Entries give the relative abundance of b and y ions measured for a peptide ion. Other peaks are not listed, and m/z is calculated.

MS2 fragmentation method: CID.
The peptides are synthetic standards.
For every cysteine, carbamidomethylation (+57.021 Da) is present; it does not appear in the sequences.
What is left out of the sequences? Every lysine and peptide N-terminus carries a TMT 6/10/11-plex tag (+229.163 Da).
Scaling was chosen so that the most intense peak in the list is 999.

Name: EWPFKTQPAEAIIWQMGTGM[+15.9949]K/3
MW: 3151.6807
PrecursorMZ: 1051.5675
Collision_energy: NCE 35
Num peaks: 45
359.213 50 b1+
376.276 100 y1+
435.225 10 y6++
523.311 20 y2+
545.292 60 b2+
573.839 30 b5++
580.333 60 y3+
592.294 10 y8++
624.363 50 b6++
648.836 10 y9++
681.380 40 y4+
688.392 270 b7++
705.378 10 y10++
736.919 50 b8++
738.402 250 y5+
772.437 100 b9++
789.413 20 b4+
805.418 150 y12++
836.959 150 b10++
840.936 30 y13++
869.442 190 y6+
872.477 529 b11++
889.463 50 y14++
929.019 999 b12++
953.492 40 y15++
985.561 759 b13++
997.501 140 y7+
1004.016 50 y16++
1078.601 140 b14++
1142.630 360 b15++
1146.671 30 b5+
1182.645 10 y17++
1183.580 200 y8+
1208.150 60 b16++
1236.661 70 b17++
1247.719 40 b6+
1287.185 80 b18++
1296.664 130 y9+
1375.777 80 b7+
1397.745 40 y20++
1409.748 40 y10+
1480.785 30 y11+
1543.867 20 b9+
1777.918 10 y14+
1857.031 10 b12+

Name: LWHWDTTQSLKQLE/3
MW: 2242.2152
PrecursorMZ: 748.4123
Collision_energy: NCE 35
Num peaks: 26
333.700 31 b3++
343.254 62 b1+
389.203 31 y3+
426.740 125 b4++
484.253 406 b5++
529.334 62 b2+
534.777 156 b6++
585.301 219 b7++
588.345 31 y8++
638.869 62 y9++
649.330 593 b8++
666.393 406 b3+
692.846 593 b9++
696.383 31 y10++
789.422 62 y11++
852.472 62 b4+
859.545 219 y5+
928.017 999 b11++
946.577 468 y6+
967.499 94 b5+
992.046 62 b12++
1068.546 31 b6+
1074.636 156 y7+
1175.683 62 y8+
1276.731 62 y9+
1391.758 31 y10+

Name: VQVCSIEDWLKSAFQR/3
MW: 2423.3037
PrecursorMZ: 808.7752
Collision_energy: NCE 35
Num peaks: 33
303.178 10 y2+
329.239 90 b1+
450.246 30 y3+
457.297 110 b2+
483.290 40 y6++
521.283 30 y4+
539.832 30 y7++
556.366 90 b3+
608.315 110 y5+
632.872 999 y8++
690.385 190 y9++
716.396 70 b4+
754.907 60 y10++
803.428 10 b5+
854.965 60 y12++
909.005 100 b11++
916.512 60 b6+
934.980 50 y13++
952.521 40 b12++
965.573 90 y6+
984.514 150 y14++
988.040 100 b13++
1045.555 100 b7+
1048.543 250 y15++
1061.574 110 b14++
1078.657 40 y7+
1125.603 150 b15++
1160.582 509 b8+
1264.736 40 y8+
1346.661 20 b9+
1379.763 20 y9+
1459.745 30 b10+
1508.806 20 y10+

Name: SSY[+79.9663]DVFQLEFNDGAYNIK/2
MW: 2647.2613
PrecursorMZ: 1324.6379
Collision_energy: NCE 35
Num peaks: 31
376.276 130 y1+
489.360 50 y2+
603.403 140 y3+
635.835 10 y9++
647.264 20 b3+
700.356 20 y10++
756.898 10 y11++
762.291 320 b4+
766.466 140 y4+
837.503 40 y5+
861.359 230 b5+
894.525 999 y6+
943.996 10 y14++
1008.428 220 b6+
1009.552 150 y7+
1123.594 260 y8+
1136.486 310 b7+
1166.540 80 y17++
1249.570 380 b8+
1270.663 669 y9+
1378.613 280 b9+
1399.706 260 y10+
1512.790 220 y11+
1525.681 150 b10+
1639.724 70 b11+
1640.848 160 y12+
1754.751 460 b12+
1787.917 160 y13+
1811.773 30 b13+
1882.810 70 b14+
1886.985 120 y14+

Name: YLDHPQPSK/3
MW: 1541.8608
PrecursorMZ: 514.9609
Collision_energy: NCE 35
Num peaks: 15
280.684 20 y3++
344.713 20 y4++
376.276 50 y1+
379.705 210 b4++
393.234 250 b1+
428.232 40 b5++
461.769 60 y6++
463.308 50 y2+
492.261 470 b6++
506.318 150 b2+
560.361 999 y3+
621.345 270 b3+
688.419 30 y4+
758.403 400 b4+
785.472 110 y5+

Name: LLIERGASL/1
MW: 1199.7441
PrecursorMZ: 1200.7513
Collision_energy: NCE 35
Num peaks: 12
343.254 133 b1+
456.338 621 b2+
503.294 599 y5+
569.422 677 b3+
632.336 89 y6+
698.465 766 b4+
745.420 100 y7+
854.566 999 b5+
858.504 155 y8+
911.588 111 b6+
982.625 233 b7+
1069.657 755 b8+

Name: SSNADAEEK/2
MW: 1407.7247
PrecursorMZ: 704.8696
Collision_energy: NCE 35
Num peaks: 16
317.202 90 b1+
376.276 799 y1+
404.234 170 b2+
503.256 30 y7++
505.318 999 y2+
518.277 280 b3+
546.772 140 y8++
589.314 350 b4+
634.361 260 y3+
775.378 260 b6+
820.425 250 y5+
891.462 290 y6+
904.421 639 b7+
1005.505 190 y7+
1033.464 579 b8+
1092.537 210 y8+

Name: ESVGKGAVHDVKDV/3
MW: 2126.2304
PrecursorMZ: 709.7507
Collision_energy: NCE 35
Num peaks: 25
359.213 103 b1+
446.245 103 b2+
471.266 103 y6++
480.300 103 b5++
508.811 172 b6++
544.329 620 b7++
545.313 138 b3+
584.830 69 y9++
590.371 276 y3+
593.863 689 b8++
602.335 69 b4+
662.393 310 b9++
689.440 689 y4+
719.906 999 b10++
763.459 34 y10++
769.441 138 b11++
791.969 241 y11++
804.466 310 y5+
841.504 103 y12++
885.020 413 y13++
941.525 310 y6+
1040.594 103 y7+
1087.651 69 b7+
1168.652 69 y9+
1186.720 103 b8+

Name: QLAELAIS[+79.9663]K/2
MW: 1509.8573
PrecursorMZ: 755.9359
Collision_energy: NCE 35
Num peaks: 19
358.229 220 b1+
364.201 20 y4++
376.276 719 y1+
471.313 420 b2+
485.265 20 y6++
520.783 30 y7++
542.350 310 b3+
543.274 280 y2+
656.358 170 y3+
671.393 579 b4+
727.395 999 y4+
784.477 529 b5+
840.479 200 y5+
855.514 410 b6+
968.598 410 b7+
969.522 130 y6+
1040.559 210 y7+
1135.596 120 b8+
1153.643 130 y8+

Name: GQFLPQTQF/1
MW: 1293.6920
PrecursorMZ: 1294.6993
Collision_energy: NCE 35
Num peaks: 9
415.250 100 b2+
562.319 340 b3+
620.304 90 y5+
675.403 999 b4+
733.388 20 y6+
772.456 20 b5+
900.514 180 b6+
1001.562 190 b7+
1129.620 340 b8+